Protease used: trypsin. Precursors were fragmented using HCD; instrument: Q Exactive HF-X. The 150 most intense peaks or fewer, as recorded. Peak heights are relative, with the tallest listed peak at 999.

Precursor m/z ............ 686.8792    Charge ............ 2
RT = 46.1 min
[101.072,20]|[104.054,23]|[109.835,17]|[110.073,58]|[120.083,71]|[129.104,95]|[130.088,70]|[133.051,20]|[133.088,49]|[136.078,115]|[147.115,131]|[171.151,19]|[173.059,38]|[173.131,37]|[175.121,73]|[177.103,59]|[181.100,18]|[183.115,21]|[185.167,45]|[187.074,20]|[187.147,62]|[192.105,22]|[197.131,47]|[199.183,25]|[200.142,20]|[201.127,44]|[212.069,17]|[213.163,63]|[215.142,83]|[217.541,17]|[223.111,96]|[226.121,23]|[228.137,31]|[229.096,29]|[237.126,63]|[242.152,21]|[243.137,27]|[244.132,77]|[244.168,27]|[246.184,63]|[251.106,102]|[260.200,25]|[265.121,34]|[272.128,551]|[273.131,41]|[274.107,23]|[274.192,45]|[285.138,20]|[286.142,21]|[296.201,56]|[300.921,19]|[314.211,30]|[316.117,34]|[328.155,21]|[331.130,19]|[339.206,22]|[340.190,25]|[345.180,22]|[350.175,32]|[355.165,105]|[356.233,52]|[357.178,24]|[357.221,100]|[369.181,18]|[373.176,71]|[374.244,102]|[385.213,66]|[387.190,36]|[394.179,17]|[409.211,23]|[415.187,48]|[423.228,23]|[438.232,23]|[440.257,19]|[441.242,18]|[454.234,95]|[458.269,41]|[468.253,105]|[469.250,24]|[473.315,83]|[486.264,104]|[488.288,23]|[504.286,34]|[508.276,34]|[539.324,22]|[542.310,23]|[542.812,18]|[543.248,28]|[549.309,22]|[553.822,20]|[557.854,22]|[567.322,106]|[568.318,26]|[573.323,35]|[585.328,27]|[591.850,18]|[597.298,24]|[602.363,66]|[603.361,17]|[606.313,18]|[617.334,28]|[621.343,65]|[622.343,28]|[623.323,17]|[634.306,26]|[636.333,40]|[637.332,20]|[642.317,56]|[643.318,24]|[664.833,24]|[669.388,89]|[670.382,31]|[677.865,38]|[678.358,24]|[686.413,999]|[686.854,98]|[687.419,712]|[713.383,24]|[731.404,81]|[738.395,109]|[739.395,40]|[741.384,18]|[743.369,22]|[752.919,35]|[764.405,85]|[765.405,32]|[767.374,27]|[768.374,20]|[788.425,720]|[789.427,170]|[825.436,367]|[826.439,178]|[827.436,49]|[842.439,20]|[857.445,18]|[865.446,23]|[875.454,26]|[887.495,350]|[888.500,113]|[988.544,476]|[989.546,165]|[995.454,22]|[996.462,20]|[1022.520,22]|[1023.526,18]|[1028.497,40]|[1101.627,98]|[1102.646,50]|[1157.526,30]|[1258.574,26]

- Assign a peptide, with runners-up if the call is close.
  GDVLTVGEEVQVK
ID confidence: confident

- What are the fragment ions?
  101.072 → Imm-Q
129.104 → y1-H2O+
130.088 → y1-NH3+
147.115 → y1+
173.059 → b2+
173.131 → internal-TV-CO
183.115 → internal-TV-H2O
185.167 → internal-VL-CO
187.074 → internal-GE
187.147 → internal-LT-CO
197.131 → internal-LT-H2O
200.142 → internal-VQ-CO
201.127 → internal-TV
213.163 → internal-VL
215.142 → internal-LT
228.137 → internal-VQ
244.132 → a3+
246.184 → y2+
272.128 → b3+
273.131 → b3+ M+1
286.142 → internal-VGE
296.201 → internal-VLT-H2O
314.211 → internal-VLT
316.117 → internal-GEE
356.233 → y3-H2O+
357.221 → y3-NH3+
374.244 → y3+
385.213 → b4+
387.190 → internal-TVGE
415.187 → internal-VGEE
458.269 → a5+
468.253 → b5-H2O+
473.315 → y4+
486.264 → b5+
542.310 → y10-H2O++
542.812 → y10-H2O++ M+1
567.322 → b6-H2O+
585.328 → b6+
591.850 → y11-H2O++
602.363 → y5+
603.361 → y5+ M+1
677.865 → prec-H2O++
678.358 → prec-NH3++
731.404 → y6+
788.425 → y7+
789.427 → y7+ M+1
887.495 → y8+
888.500 → y8+ M+1
988.544 → y9+
989.546 → y9+ M+1
1101.627 → y10+